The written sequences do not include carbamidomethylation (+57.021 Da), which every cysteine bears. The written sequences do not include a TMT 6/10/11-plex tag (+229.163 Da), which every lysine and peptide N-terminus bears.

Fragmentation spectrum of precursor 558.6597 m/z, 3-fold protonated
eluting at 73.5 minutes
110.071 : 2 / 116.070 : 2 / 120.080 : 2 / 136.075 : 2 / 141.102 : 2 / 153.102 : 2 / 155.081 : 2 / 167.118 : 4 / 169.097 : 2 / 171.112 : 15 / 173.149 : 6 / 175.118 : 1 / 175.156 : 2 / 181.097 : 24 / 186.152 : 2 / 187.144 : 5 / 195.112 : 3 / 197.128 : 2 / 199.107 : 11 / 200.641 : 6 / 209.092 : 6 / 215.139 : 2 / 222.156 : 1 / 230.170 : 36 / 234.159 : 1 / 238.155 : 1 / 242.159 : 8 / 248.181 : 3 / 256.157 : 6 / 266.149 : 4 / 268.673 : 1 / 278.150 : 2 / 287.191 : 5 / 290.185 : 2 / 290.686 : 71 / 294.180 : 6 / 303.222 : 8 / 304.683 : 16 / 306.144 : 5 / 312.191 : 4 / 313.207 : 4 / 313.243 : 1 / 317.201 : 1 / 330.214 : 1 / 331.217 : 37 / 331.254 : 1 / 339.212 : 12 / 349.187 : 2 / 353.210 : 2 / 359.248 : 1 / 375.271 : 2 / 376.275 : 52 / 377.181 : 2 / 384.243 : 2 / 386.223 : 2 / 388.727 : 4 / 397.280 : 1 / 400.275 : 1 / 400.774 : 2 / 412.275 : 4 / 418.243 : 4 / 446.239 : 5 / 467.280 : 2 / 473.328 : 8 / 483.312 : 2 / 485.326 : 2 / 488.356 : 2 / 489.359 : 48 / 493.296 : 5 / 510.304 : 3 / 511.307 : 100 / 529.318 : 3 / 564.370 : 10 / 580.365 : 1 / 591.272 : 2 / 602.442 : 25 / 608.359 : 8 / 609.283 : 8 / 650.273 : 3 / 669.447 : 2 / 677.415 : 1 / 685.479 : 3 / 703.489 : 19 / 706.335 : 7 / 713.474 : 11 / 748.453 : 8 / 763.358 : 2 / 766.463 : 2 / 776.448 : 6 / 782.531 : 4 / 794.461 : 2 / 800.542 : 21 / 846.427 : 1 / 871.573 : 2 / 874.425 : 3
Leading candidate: TPT(ph)PPAPTLLK
Posterior probability: 95%
Modified residues: phosphorylation on T3
Elemental formula: C69[13C]8H131N14[15N]2O22P
Monoisotopic mass: 1672.9571 Da
Share of listed intensity explained: 63%
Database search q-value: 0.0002
Stretches of unproven order: P2-T3
What each peak is: [(141.102, "internal-PA-28"), (167.118, "internal-PP-28"), (169.097, "internal-PA"), (171.112, "internal-PT-28"), (181.097, "internal-PT-18"), (187.144, "internal-TL-28"), (195.112, "internal-PP"), (197.128, "internal-TL-18"), (199.107, "internal-PT"), (215.139, "internal-TL"), (230.170, "cleaved tag"), (266.149, "internal-PPA"), (294.180, "internal-PTL-18"), (303.222, "a1"), (312.191, "internal-PTL"), (331.217, "b1"), (359.248, "y1-17"), (376.275, "y1"), (400.275, "a2"), (400.774, "y5(2+)"), (489.359, "y2"), (511.307, "b3-98"), (591.272, "b3-18"), (602.442, "y3"), (608.359, "b4-98"), (609.283, "b3"), (685.479, "y4-18"), (703.489, "y4"), (706.335, "b4"), (776.448, "b6-98"), (782.531, "y5-18"), (800.542, "y5"), (846.427, "a6"), (871.573, "y6"), (874.425, "b6")]

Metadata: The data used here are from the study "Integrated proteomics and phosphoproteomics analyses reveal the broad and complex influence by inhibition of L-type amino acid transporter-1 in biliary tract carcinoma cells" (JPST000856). Source species: Homo sapiens. Sample conditions: strain: HuCCT1; material: biliary tract cancer cells; extract: IMAC phosphopeptide enrichment. Digest: trypsin. Acquired on Q Exactive.